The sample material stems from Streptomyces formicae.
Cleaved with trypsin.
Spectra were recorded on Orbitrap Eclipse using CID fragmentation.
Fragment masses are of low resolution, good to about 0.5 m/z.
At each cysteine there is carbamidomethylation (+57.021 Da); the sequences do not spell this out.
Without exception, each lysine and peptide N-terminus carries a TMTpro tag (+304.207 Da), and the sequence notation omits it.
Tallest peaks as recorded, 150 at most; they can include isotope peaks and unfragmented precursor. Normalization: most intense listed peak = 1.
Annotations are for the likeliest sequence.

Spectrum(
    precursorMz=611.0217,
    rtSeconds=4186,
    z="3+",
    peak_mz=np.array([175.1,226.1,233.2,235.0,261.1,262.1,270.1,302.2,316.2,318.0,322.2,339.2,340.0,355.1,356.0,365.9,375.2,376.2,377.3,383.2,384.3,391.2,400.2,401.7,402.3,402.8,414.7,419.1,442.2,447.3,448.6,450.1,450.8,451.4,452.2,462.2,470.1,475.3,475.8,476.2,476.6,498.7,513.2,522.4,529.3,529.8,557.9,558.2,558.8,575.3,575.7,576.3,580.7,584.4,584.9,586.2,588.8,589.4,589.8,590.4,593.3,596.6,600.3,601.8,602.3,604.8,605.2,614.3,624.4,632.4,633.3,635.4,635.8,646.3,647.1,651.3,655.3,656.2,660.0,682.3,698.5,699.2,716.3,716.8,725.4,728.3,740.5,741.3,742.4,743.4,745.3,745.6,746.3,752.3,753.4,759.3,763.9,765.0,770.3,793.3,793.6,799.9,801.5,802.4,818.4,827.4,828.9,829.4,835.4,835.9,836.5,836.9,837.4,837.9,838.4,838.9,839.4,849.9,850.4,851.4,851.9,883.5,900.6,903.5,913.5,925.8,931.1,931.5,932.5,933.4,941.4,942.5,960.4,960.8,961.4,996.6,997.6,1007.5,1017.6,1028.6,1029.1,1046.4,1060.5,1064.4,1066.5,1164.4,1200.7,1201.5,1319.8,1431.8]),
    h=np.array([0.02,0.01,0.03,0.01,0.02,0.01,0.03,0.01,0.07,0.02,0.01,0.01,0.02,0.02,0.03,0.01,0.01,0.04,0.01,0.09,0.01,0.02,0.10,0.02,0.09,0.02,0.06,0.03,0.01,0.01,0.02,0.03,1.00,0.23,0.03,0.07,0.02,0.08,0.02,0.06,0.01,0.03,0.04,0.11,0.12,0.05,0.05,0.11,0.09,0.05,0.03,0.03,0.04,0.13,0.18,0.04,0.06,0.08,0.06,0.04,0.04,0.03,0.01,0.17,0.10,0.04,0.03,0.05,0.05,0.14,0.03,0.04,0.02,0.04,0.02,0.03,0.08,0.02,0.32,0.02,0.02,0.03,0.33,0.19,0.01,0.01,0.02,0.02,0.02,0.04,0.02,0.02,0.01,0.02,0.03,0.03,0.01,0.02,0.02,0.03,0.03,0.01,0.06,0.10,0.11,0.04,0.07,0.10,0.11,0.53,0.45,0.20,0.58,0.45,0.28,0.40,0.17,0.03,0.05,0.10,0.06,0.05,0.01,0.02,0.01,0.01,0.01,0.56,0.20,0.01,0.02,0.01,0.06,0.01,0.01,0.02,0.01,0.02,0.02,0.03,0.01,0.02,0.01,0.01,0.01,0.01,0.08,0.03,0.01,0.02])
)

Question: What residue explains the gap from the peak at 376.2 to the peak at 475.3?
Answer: The gap is 99.1, which matches valine (V), residue mass 99.1.

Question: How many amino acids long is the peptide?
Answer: The peptide is 15 residues long.

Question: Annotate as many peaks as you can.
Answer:
- y4, 400.2
- y5, 513.2
- y6, 584.4
- y7, 655.3
- y8, 818.4
- y9, 931.5
- y12, 1200.7
- b1, 376.2
- b2, 475.3
- b6 2+, 450.8
- b8 2+, 588.8
- b9 2+, 624.4
- b10 2+, 660.0
- b11 2+, 716.3
- b13 2+, 793.6
- b14 2+, 829.4
- y4-NH3, 383.2
- b6-NH3, 883.5
- b1 isotope, 377.3
- y4-NH3 isotope, 384.3
- y7 isotope, 656.2
- y9 isotope, 932.5
- y12 isotope, 1201.5

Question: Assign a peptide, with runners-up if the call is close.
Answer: AVRPGDIYAALPGAR
Certainty: confident

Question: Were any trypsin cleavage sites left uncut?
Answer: There are none.